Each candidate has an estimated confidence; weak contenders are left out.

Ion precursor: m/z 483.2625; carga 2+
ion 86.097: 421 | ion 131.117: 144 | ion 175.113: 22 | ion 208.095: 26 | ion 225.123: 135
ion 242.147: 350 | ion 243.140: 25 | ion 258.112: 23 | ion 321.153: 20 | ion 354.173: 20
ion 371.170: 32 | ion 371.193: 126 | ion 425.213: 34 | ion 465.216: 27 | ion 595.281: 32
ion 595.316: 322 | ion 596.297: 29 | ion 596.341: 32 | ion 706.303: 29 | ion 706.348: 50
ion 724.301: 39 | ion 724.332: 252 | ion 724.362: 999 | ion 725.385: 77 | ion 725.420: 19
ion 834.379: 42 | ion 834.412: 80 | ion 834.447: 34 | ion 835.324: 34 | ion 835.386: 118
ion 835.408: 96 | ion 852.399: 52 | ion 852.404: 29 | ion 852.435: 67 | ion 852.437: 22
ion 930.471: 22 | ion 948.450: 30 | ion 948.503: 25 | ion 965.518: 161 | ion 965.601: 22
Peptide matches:
* LQEIGSYR	0.99
Modified residues: none
Formula: C42H68N12O14
Monoisotopic mass: 964.4978 Da
Matched intensity: 68%
Bond coverage: 5 of 7
Protein match: Small ribosomal subunit protein uS13 (rpsM, A5VLI1)
Position in protein: 80-87
Peak identities: 724.36: y6, 86.10: imm. L/I, 242.15: b2, 595.32: y5, 225.12: b2-NH3, 371.19: b3, 835.39: y7-NH3, 834.41: y7-H2O, 852.44: y7, 706.35: y6-H2O, 425.21: y3, 465.22: y4-NH3, 258.11: int(QE), 175.11: y1, 354.17: b3-NH3, 321.15: y2-NH3

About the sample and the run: The sample: organism: Lactobacillus reuteri; strain: ATCC 23272; material: cell pellet; time: 60 h growth; medium: MRS broth, anaerobic. The proteins had been digested by trypsin. Instrument | TripleTOF 5600.